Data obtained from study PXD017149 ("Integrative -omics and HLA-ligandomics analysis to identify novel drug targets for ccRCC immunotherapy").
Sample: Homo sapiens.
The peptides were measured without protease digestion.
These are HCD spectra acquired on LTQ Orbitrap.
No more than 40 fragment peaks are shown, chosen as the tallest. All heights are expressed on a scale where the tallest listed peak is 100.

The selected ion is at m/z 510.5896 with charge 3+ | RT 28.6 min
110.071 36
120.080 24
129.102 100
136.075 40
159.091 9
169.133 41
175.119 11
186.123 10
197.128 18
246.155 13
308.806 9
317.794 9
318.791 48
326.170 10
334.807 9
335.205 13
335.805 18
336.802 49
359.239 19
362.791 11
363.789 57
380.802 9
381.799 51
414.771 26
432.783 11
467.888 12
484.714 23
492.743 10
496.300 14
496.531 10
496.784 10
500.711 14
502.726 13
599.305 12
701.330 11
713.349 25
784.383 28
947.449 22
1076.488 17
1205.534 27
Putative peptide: KPVEEYANCHLAR 0.99
Elemental formula: C66H104N20O20S; Monoisotopic mass: 1528.7456 Da; Mass error: +0.9 ppm; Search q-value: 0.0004; Protein: Serotransferrin (TF, P02787); Species: Homo sapiens; Order not fixed by the main ion series: P2-V3
Fragment ions:
110.071  imm. H
136.075  imm. Y
175.119  y1
246.155  y2
326.170  internal PVE
359.239  y3
467.888  y12³⁺
496.300  y4
599.305  y5
701.330  y12²⁺
713.349  y6
784.383  y7
947.449  y8
1076.488  y9
1205.534  y10